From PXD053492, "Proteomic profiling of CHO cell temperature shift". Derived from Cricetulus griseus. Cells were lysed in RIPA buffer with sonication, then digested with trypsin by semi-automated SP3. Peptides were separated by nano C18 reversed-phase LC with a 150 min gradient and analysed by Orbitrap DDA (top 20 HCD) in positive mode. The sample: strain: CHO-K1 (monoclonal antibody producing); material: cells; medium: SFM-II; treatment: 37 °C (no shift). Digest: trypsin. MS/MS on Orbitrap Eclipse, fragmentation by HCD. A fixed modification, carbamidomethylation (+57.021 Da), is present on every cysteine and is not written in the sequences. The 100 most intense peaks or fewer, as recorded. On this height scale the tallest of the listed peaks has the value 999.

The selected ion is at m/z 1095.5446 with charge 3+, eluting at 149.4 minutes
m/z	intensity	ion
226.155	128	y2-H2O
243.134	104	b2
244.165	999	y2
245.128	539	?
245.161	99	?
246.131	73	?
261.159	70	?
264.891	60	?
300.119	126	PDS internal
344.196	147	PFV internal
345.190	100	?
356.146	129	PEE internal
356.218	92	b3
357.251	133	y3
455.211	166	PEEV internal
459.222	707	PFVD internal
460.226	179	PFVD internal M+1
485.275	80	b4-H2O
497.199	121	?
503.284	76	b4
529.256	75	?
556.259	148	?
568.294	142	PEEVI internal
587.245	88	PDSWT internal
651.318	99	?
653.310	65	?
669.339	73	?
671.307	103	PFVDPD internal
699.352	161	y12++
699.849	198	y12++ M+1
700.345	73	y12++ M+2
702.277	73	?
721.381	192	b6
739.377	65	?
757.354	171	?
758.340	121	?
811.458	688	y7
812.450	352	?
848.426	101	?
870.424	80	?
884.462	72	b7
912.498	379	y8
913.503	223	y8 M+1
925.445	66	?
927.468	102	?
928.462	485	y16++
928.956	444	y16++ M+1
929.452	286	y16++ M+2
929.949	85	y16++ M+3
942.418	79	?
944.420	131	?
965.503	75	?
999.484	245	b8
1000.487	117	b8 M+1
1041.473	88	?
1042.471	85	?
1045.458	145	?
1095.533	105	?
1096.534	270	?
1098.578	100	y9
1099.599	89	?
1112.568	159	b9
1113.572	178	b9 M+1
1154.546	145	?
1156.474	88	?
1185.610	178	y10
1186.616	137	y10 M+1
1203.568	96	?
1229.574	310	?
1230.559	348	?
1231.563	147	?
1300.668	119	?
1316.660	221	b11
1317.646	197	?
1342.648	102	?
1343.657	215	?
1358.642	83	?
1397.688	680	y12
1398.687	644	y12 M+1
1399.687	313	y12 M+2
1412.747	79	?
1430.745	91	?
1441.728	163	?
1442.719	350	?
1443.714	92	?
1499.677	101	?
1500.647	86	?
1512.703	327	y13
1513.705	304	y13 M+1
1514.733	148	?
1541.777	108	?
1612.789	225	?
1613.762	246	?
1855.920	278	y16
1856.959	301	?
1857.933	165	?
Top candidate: ELLFFAYDIFGIPFVDPDSWTPEEVIPK
Reliability: almost certain
Modifications: none
Chemical formula: C161H226N30O44
Theoretical neutral mass: 3283.6369 Da
Share of listed intensity explained: 58%
Cleavages seen: 17 of 27
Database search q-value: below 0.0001
Order taken from the database: E1-L2, F5-A6, F10-G11, P13-V15, P17-D18, P22-V25, P27-K28